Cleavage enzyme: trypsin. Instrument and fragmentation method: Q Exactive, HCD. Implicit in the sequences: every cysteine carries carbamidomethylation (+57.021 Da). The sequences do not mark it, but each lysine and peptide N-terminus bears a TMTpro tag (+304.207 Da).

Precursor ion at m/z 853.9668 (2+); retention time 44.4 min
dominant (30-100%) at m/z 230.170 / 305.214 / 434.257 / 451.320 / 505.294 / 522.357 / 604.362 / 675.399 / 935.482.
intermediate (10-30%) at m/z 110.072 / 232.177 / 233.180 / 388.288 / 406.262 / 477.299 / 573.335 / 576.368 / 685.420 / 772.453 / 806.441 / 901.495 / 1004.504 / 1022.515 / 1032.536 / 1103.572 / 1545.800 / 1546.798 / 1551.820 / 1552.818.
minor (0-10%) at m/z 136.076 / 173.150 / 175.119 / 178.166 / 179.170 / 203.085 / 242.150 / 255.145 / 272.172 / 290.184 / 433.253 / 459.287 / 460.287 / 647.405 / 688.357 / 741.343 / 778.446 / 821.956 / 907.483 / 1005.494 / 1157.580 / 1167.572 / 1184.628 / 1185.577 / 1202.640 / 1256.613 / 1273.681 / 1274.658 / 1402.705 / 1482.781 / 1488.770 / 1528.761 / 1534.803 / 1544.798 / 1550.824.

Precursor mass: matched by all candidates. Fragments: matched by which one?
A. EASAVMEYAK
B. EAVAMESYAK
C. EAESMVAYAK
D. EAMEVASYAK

EAVAMESYAK, labeled B. Looking at matched b and y ions, we get 10 for A, 18 for B, 10 for C and 12 for D.

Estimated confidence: high
Interpreted peaks:
* 136.076 = imm. Y
* 203.085 = internal AM
* 242.150 = internal AVA
* 305.214 = cleaved tag
* 406.262 = a1
* 434.257 = b1
* 451.320 = y1
* 477.299 = a2
* 505.294 = b2
* 522.357 = y2
* 576.368 = a3
* 604.362 = b3
* 647.405 = a4
* 675.399 = b4
* 685.420 = y3
* 772.453 = y4
* 778.446 = a5
* 806.441 = b5
* 901.495 = y5
* 907.483 = a6
* 935.482 = b6
* 1004.504 = b7-H2O
* 1022.515 = b7
* 1032.536 = y6
* 1103.572 = y7
* 1157.580 = a8
* 1167.572 = b8-H2O
* 1184.628 = y8-H2O
* 1185.577 = b8
* 1202.640 = y8
* 1256.613 = b9
* 1273.681 = y9